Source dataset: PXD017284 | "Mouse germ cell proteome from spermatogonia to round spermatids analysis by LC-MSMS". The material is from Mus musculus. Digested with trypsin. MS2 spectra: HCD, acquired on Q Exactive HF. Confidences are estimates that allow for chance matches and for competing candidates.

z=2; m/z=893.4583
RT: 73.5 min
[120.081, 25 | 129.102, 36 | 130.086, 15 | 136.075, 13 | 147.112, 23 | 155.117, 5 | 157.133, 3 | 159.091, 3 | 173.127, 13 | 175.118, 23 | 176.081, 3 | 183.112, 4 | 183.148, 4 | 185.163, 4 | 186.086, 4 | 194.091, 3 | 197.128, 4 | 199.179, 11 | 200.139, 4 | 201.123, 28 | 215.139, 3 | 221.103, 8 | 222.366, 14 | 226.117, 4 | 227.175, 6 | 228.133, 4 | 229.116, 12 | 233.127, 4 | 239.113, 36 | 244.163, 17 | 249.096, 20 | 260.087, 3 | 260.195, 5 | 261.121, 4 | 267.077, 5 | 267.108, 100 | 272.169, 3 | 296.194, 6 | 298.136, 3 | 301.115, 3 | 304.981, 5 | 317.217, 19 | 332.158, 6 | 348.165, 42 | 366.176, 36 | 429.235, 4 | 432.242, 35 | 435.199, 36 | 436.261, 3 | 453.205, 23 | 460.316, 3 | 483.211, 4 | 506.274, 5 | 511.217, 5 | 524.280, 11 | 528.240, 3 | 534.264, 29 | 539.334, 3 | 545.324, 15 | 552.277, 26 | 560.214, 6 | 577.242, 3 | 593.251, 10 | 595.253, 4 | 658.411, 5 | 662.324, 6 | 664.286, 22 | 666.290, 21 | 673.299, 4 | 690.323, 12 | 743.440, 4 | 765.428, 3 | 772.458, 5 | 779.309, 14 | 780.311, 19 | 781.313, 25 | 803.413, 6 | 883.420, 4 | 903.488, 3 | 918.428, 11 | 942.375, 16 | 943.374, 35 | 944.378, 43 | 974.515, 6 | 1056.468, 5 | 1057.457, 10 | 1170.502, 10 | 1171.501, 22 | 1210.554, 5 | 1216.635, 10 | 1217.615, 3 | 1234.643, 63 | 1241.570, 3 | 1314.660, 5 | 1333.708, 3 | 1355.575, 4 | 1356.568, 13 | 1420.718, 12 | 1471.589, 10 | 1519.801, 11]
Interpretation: HEVSVPYAMNLLN(+0.98)GIK, probability 99%
Calculated mass: 1784.9131 Da
Mass error: -6.2 ppm
From protein: RNA-binding protein 7 (Rbm7, Q9CQT2)
Order not shown by the fragments: H1-E2, P6-Y7
Matched peaks: y1 147.112, y2 260.195, y3 317.217, y4 432.242, y5 545.324, y6 658.411, y7 772.458, y8 903.488, y9 974.515, y11 1234.643, y12 1333.708, y13 1420.718, y14 1519.801, b2 267.108, b3 366.176, b4 453.205, b5 552.277, b8 883.420, b11 1241.570, y1-H2O 129.102, y1-NH3 130.086, y11-NH3 1217.615, b2-H2O 249.096, b3-H2O 348.165, b4-H2O 435.199, b5-H2O 534.264, a2 239.113, a5 524.280, VP internal 197.128, LL-CO internal 199.179, NL-CO internal 200.139, EV-CO internal 201.123, LL internal 227.175, NL internal 228.133, EV internal 229.116, PY-CO internal 233.127, PY internal 261.121, PYA internal 332.158, PYAMN internal 577.242, PYAMNL internal 690.323, immonium Y 136.075